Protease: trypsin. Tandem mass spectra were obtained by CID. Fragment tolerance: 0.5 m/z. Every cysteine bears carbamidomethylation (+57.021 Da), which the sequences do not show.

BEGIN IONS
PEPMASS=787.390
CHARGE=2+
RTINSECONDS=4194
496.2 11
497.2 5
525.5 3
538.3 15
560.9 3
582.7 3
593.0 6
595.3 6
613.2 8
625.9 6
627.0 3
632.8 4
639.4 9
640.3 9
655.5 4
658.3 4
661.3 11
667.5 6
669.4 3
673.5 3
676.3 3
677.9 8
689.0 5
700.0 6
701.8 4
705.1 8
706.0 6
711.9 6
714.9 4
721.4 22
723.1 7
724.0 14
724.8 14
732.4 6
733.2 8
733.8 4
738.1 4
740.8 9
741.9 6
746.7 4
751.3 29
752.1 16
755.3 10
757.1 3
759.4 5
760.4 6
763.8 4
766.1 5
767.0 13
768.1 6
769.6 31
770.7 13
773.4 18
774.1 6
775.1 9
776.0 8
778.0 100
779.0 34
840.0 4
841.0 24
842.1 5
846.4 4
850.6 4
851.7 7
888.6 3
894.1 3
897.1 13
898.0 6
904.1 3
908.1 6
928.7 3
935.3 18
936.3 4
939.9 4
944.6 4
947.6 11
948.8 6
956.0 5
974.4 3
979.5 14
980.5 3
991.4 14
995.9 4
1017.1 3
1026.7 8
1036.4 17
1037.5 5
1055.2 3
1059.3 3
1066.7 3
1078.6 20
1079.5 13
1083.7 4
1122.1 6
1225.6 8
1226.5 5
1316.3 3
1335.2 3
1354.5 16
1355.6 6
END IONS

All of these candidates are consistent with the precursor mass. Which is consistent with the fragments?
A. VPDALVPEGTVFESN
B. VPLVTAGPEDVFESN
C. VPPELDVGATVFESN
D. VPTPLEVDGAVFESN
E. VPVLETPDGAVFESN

Chosen: E (VPVLETPDGAVFESN). For the b and y ions, the match counts are 6 for A, 7 for B, 7 for C, 10 for D and 13 for E.

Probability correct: 99%
Fragment matches: 496.2 = y4 | 497.2 = y4 isotope | 538.3 = b5 | 595.3 = y5 | 639.4 = b6 | 778.0 = precursor-H2O 2+ | 935.3 = y9 | 936.3 = y9 isotope | 979.5 = b10 | 980.5 = b10 isotope | 1036.4 = y10 | 1037.5 = y10 isotope | 1078.6 = b11 | 1079.5 = b11 isotope | 1225.6 = b12 | 1226.5 = b12 isotope